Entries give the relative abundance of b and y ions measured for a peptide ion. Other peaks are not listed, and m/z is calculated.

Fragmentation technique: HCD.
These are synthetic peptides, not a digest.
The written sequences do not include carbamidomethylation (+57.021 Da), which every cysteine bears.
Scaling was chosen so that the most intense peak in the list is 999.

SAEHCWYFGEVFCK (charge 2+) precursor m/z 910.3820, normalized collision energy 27
147.113: 140 y1, 159.076: 50 b2, 288.119: 20 b3, 307.143: 719 y2, 425.178: 440 b4, 454.212: 599 y3, 553.280: 300 y4, 569.724: 20 b9^2
585.209: 450 b5, 634.245: 170 b10^2, 682.323: 70 y5, 683.780: 70 b11^2, 698.297: 20 y10^2, 739.344: 380 y6, 757.314: 20 b12^2, 766.826: 999 y11^2
771.288: 280 b6, 831.347: 240 y12^2, 837.329: 20 b13^2, 866.866: 60 y13^2, 886.413: 450 y7, 934.351: 360 b7, 1049.476: 400 y8, 1081.420: 270 b8
1138.441: 80 b9, 1235.555: 549 y9, 1267.484: 460 b10, 1366.552: 430 b11, 1395.586: 609 y10, 1513.620: 250 b12, 1532.645: 80 y11, 1673.651: 70 b13

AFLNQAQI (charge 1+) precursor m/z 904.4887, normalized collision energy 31
219.113: 999 b2, 260.160: 290 y2, 332.197: 490 b3, 446.240: 360 b4, 459.256: 100 y4, 574.298: 490 b5, 645.336: 430 b6, 773.394: 110 b7

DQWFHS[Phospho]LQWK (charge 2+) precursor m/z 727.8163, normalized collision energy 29
147.113: 470 y1, 244.093: 999 b2, 333.192: 639 y2, 430.172: 410 b3, 439.700: 100 y6^2, 461.251: 200 y3, 574.335: 130 y4, 577.241: 90 b4
606.273: 430 y8^2, 670.303: 290 y9^2, 714.299: 100 b5, 741.333: 200 y5, 878.392: 230 y6, 1025.460: 450 y7, 1122.440: 300 b8, 1211.540: 220 y8

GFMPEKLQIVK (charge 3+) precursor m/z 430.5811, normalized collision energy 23
147.113: 20 y1, 205.097: 120 b2, 246.181: 10 y2, 336.138: 30 b3, 429.276: 10 y7^2, 477.803: 999 y8^2, 543.323: 450 y9^2, 600.408: 20 y5
728.503: 30 y6, 857.545: 20 y7, 954.598: 10 y8

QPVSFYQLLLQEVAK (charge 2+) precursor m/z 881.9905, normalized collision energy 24
147.113: 184 y1, 218.150: 459 y2, 226.119: 71 b2, 317.218: 224 y3, 325.187: 275 b3, 412.219: 31 b4, 446.261: 347 y4, 521.319: 20 y9^2
559.287: 51 b5, 574.320: 520 y5, 602.850: 82 y10^2, 676.385: 31 y11^2, 687.404: 775 y6, 719.901: 102 y12^2, 722.351: 92 b6, 769.435: 41 y13^2
800.488: 785 y7, 817.961: 112 y14^2, 850.409: 41 b7, 913.572: 673 y8, 963.493: 41 b8, 1041.630: 683 y9, 1076.578: 61 b9, 1189.662: 41 b10
1204.694: 999 y10, 1317.720: 10 b11, 1351.762: 204 y11, 1438.794: 265 y12, 1446.763: 10 b12, 1537.862: 92 y13, 1545.831: 10 b13, 1616.868: 10 b14

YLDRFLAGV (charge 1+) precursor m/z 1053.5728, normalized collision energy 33
246.145: 30 y3, 277.155: 190 b2, 392.182: 80 b3, 548.283: 490 b4, 662.398: 999 y6, 695.351: 100 b5, 777.425: 90 y7, 808.435: 100 b6
879.472: 150 b7, 936.494: 120 b8

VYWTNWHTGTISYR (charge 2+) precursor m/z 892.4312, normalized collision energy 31
175.119: 170 y1, 263.139: 250 b2, 338.182: 60 y2, 425.214: 210 y3, 449.218: 150 b3, 467.741: 90 y8^2, 538.298: 90 y4, 550.266: 100 b4
560.780: 60 y9^2, 617.802: 120 y10^2, 639.346: 70 y5, 664.309: 90 b5, 668.326: 350 y11^2, 696.367: 410 y6, 761.365: 639 y12^2, 797.415: 699 y7
805.375: 50 b13^2, 842.897: 230 y13^2, 850.388: 90 b6, 934.474: 999 y8, 987.447: 70 b7, 1088.495: 60 b8, 1120.553: 430 y9, 1234.596: 340 y10
1246.564: 20 b10, 1335.644: 320 y11, 1521.723: 130 y12

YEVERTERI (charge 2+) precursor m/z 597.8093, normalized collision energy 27
288.203: 420 y2, 293.113: 599 b2, 337.701: 559 y5^2, 451.756: 999 y7^2, 518.293: 140 y4, 532.262: 649 b8^2, 677.325: 120 b5, 907.416: 340 b7

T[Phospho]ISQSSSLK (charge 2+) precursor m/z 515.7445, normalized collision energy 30
147.113: 529 y1, 260.197: 80 y2, 295.105: 40 b2, 347.229: 50 y3, 368.695: 30 y7^2, 425.237: 30 y8^2, 434.261: 100 y4, 521.293: 480 y5
649.352: 160 y6, 736.384: 999 y7, 849.468: 120 y8

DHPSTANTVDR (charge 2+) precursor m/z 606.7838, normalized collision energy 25
175.119: 30 y1, 253.093: 899 b2, 350.146: 20 b3, 437.178: 10 b4, 480.741: 220 y9^2, 549.270: 100 y10^2, 604.305: 20 y5, 675.342: 20 y6
776.390: 30 y7, 863.422: 60 y8, 960.474: 999 y9, 1038.449: 20 b10